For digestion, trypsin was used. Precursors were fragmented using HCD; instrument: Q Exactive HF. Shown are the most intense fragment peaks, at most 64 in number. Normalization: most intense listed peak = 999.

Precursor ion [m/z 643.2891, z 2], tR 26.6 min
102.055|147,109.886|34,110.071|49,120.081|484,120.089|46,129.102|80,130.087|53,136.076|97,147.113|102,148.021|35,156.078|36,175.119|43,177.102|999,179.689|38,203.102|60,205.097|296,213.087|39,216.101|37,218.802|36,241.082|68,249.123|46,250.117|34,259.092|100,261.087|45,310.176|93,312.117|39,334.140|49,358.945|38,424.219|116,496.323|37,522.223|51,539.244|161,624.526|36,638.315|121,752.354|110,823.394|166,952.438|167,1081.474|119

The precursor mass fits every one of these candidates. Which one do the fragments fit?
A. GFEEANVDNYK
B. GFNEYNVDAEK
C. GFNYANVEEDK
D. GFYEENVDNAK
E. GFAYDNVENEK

Answer: A, GFEEANVDNYK. In terms of matched b and y ions, the counts are 11 for A, 3 for B, 3 for C, 3 for D and 3 for E.

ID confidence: confident, 99%
Identified fragments: 102.055 imm. E, 120.081 imm. F, 129.102 y1-H2O+, 130.087 y1-NH3+, 136.076 imm. Y, 147.113 y1+, 177.102 a2+, 205.097 b2+, 241.082 int. EE-H2O, 259.092 int. EE, 310.176 y2+, 334.140 b3+, 424.219 y3+, 522.223 y4-NH3+, 539.244 y4+, 638.315 y5+, 752.354 y6+, 823.394 y7+, 952.438 y8+, 1081.474 y9+